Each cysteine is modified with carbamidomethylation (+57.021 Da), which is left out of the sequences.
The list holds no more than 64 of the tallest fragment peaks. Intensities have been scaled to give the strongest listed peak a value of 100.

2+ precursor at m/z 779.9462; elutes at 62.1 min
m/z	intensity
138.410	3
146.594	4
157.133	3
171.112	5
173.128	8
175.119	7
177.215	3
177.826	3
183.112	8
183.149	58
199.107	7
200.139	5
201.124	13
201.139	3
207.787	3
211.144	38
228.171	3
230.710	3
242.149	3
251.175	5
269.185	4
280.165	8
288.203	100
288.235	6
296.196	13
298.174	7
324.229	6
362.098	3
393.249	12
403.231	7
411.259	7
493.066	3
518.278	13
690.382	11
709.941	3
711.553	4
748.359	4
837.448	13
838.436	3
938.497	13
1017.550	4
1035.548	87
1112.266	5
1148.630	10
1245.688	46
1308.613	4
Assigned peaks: 175.119: y1 +R | 288.203: y2 +L | 403.231: y3 +N(+0.98) | 690.382: y6 +SSL | 837.448: y7 +F | 938.497: y8 +T | 1035.548: y9 +P | 518.278: y9 2+ | 1148.630: y10 +L | 1245.688: y11 +P | 201.124: b2 +IS | 411.259: b4 +LP | 1017.550: y9-H2O | 183.112: b2-H2O | 296.196: b3-H2O | 393.249: b4-H2O | 173.128: a2 | 171.112: internal PT-CO | 183.149: internal LP-CO | 199.107: internal PT | 211.144: internal LP | 280.165: internal SLP-H2O | 298.174: internal SLP | 324.229: internal LPL
Shortlist:
#1 ISLPLPTFSSLN(+0.98)LR (near certain)
PTMs: deamidation on N12
Molecular formula: C72H119N17O21
Monoisotopic mass: 1557.8766 Da
Neutral mass: 1557.878 Da

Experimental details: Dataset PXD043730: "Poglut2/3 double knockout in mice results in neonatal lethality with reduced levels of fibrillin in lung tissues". Derived from Mus musculus. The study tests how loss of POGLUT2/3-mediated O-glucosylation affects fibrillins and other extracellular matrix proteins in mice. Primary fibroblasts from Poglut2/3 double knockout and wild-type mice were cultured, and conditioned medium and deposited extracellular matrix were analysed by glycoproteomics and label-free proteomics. Conditioned serum-free medium (acetone precipitated) or decellularized ECM (urea scraped); reduced with TCEP, alkylated with iodoacetamide, trypsin digested, C18 ZipTip desalted; nanoLC C18 90 min gradient, Q Exactive Plus, positive mode, top-10 HCD DDA. Protease used: trypsin. Fragmentation by HCD.